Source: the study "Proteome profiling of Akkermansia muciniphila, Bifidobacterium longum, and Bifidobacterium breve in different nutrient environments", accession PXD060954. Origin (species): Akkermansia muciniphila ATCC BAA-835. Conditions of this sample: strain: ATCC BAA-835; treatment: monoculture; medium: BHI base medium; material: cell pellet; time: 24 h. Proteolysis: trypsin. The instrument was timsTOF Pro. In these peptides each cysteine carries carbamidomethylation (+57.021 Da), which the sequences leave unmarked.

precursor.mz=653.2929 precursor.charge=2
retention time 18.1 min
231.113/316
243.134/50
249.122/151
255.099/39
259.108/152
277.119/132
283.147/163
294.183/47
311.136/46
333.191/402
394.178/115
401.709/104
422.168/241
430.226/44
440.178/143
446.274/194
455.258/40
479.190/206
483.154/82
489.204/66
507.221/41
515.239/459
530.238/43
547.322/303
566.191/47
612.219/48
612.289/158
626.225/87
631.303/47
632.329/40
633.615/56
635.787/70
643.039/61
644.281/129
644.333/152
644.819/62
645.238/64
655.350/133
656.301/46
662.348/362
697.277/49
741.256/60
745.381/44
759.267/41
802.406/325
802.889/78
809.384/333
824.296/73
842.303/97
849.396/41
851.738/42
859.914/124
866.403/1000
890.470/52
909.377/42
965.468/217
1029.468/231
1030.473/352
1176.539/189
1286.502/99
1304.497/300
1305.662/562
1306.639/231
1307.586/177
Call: EFYGM(ox)DTLWK
Conf.: 0.99
Elemental formula: C61H84N12O18S
Calculated monoisotopic mass: 1304.5747 Da
Precursor error: -2.7 ppm
Share of listed intensity explained: 58%
Backbone bonds with an ion: 8 of 9
From protein: Ribosomal silencing factor RsfS (rsfS, B2UMY0)
Protein positions: 100-109
Measured neutral mass: 1304.571 Da
Order taken from the database: W9-K10
Fragment assignments: 333.19: y2, 446.27: y3, 547.32: y4, 662.35: y5, 809.38: y6, 866.40: y7, 1029.47: y8, 515.24: y8++, 1176.54: y9, 277.12: b2, 440.18: b3, 759.27: b6, 644.33: y5-H2O, 745.38: y6-CH4SO, 802.41: y7-CH4SO, 965.47: y8-CH4SO, 259.11: b2-H2O, 422.17: b3-H2O, 479.19: b4-H2O, 626.23: b5-H2O, 741.26: b6-H2O, 842.30: b7-H2O, 249.12: a2, 644.28: precursor-H2O++, 311.14: int(FY), 483.15: int(YGM(ox)D)